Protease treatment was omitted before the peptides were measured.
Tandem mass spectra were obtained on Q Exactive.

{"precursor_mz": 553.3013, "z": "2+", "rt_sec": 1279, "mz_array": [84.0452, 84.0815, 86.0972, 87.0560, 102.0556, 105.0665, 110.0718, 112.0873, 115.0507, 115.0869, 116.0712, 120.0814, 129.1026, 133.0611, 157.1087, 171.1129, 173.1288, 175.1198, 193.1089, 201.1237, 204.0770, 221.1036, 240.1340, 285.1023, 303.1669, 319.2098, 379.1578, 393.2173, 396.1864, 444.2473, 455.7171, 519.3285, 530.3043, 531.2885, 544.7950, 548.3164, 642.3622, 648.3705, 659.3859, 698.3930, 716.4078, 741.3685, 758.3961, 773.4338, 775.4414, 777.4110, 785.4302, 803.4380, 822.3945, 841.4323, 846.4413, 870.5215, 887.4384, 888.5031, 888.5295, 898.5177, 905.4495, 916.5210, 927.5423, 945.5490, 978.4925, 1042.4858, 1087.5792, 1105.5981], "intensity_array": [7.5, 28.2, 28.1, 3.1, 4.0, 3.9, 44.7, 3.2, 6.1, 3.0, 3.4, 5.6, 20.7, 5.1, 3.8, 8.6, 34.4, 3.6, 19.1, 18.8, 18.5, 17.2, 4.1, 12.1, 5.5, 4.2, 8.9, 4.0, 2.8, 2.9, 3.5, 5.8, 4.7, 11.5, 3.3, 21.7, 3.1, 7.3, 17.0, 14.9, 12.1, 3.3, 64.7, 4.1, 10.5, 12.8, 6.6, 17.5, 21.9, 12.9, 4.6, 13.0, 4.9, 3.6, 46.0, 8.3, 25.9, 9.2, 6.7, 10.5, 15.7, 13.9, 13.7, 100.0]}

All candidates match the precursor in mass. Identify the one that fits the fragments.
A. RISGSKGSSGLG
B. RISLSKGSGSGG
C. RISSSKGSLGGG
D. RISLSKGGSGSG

Which one? C, RISSSKGSLGGG.

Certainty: high, 99%
Assignments: 1105.5981 = prec, 888.5295 = a(9), 84.0815 = imm(K-NH3), 86.0972 = imm(L/I), 803.4380 = b(8), 659.3859 = b(6), 698.3930 = b(7)-H2O, 716.4078 = b(7), 531.2885 = b(5), 775.4414 = a(8), 916.5210 = b(9), 898.5177 = b(9)-H2O, 785.4302 = b(8)-H2O, 115.0507 = y(2)-H2O, 303.1669 = y(4), 133.0611 = y(2), 393.2173 = b(8)-H2O++, 544.7950 = prec-NH3++, 112.0873 = imm(R-NH3), 642.3622 = b(6)-NH3